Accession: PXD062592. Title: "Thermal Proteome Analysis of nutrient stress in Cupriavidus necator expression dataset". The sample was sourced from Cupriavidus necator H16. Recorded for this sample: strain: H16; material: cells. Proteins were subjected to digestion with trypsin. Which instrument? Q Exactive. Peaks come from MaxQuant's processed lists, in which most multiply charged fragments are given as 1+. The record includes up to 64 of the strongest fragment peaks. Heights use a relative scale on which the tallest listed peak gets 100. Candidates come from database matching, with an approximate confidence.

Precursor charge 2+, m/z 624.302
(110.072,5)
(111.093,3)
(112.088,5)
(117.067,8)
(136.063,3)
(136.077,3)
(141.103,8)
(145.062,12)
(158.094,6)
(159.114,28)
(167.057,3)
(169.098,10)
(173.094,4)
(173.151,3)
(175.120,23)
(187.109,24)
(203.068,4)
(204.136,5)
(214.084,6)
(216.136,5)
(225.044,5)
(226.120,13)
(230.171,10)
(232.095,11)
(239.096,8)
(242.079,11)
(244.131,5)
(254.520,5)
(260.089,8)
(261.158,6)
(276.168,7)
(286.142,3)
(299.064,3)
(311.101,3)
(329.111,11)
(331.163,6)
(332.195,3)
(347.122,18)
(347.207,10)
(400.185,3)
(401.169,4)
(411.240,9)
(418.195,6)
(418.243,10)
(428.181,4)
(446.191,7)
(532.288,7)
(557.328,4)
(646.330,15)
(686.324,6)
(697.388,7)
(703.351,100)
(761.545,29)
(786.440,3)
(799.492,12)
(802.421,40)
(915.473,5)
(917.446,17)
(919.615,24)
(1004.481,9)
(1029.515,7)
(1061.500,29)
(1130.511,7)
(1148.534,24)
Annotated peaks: 175.120 is y1 +R; 276.168 is y2 +T; 347.207 is y3 +A; 418.243 is y4 +A; 532.288 is y5 +N; 646.330 is y6 +N; 703.351 is y7 +G; 802.421 is y8 +V; 917.446 is y9 +D; 1004.481 is y10 +S; 1061.500 is y11 +G; 1148.534 is y12 +S; 187.109 is b2 +VS; 244.131 is b3 +G; 331.163 is b4 +S; 446.191 is b5 +D; 158.094 is y1-NH3; 686.324 is y7-NH3; 169.098 is b2-H2O; 226.120 is b3-H2O; 428.181 is b5-H2O; 159.114 is a2; 216.136 is a3; 418.195 is a5; 117.067 is SG-CO internal; 145.062 is SG internal; 173.094 is AT internal; 203.068 is SD internal; 214.084 is SGS-H2O internal; 232.095 is SGS internal; 242.079 is GSD-H2O internal; 260.089 is GSD internal; 347.122 is SGSD internal; 112.088 is imm(R-NH3)
Proposed peptides:
1) VSGSDVGNNAATR | firm
Backbone bonds with an ion: 12 of 12
From protein: UDP-N-acetylmuramate--L-alanine ligase (murC, Q0K6M5)
Position in protein: 32-44
Measured neutral mass: 1246.589 Da
Residues the ladder does not order: none